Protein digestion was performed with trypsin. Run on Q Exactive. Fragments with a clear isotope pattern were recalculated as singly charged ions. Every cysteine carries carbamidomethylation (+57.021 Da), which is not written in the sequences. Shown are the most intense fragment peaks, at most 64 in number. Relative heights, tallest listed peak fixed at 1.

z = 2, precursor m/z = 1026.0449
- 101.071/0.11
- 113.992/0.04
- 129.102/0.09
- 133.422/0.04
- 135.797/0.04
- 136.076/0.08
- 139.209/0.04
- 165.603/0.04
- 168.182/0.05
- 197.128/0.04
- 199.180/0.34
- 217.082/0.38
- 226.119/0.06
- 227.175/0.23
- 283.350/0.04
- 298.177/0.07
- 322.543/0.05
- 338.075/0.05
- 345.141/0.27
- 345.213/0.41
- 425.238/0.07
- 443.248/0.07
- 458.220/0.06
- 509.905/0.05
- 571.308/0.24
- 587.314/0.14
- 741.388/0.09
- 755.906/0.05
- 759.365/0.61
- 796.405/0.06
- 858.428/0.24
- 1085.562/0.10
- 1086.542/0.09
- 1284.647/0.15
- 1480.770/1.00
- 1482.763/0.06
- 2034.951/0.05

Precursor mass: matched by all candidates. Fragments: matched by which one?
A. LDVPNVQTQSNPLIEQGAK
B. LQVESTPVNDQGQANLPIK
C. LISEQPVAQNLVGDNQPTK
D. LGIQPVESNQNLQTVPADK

(C)
The b and y ions that match come to 1 for A, 0 for B, 10 for C and 0 for D.

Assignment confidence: near certain
Peak annotations: 1480.770 y14; 759.365 y7; 345.213 y3; 217.082 SE internal; 199.180 a2; 345.141 SEQ internal; 858.428 y8; 571.308 b5; 227.175 b2; 1284.647 y12; 587.314 y5; 101.071 imm. Q; 1085.562 y10; 129.102 y1-18; 443.248 b4; 425.238 b4-18; 458.220 ISEQ internal; 796.405 y15-17^2+; 226.119 QP internal; 197.128 PV internal